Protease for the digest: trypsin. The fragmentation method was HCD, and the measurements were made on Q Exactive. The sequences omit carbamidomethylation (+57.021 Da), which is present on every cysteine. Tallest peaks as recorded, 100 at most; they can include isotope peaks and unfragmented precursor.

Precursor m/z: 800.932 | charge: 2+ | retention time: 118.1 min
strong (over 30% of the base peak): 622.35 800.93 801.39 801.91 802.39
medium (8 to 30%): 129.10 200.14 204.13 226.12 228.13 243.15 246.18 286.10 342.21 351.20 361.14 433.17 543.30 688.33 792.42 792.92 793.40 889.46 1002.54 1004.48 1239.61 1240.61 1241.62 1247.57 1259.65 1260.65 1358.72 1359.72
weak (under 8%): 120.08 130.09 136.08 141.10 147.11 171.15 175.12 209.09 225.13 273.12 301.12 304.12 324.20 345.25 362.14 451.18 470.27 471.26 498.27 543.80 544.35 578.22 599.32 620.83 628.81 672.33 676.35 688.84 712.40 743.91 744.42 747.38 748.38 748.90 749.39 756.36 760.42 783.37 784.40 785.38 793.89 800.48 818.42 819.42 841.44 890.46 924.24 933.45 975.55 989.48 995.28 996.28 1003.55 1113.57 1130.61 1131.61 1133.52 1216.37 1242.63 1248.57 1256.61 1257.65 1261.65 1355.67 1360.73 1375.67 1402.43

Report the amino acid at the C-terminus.
Lysine (K)

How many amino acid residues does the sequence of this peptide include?
It has 14 residues.

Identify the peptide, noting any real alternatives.
NKVEQLESEAQVVK - 0.99

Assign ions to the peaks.
129.10 y1-H2O, 130.09 y1-NH3, 147.11 y1, 225.13 b2-H2O, 226.12 b2-NH3, 243.15 b2, 246.18 y2, 324.20 b3-H2O, 342.21 b3, 345.25 y3, 471.26 b4, 599.32 b5, 628.81 b11²⁺, 712.40 b6, 743.91 y13²⁺, 760.42 y7, 792.42 parent-NH3²⁺, 792.92 parent-NH3²⁺+i, 800.93 parent²⁺, 841.44 b7, 889.46 y8, 890.46 y8+i, 1002.54 y9, 1003.55 y9+i, 1113.57 y10-NH3, 1130.61 y10, 1131.61 y10+i, 1256.61 b11, 1259.65 y11, 1260.65 y11+i, 1261.65 y11+2i, 1355.67 b12, 1358.72 y12, 1359.72 y12+i, 1360.73 y12+2i

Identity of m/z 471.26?
m/z 471.26 is identified as b4, representing the first 4 residues (NKVE), charge 1+.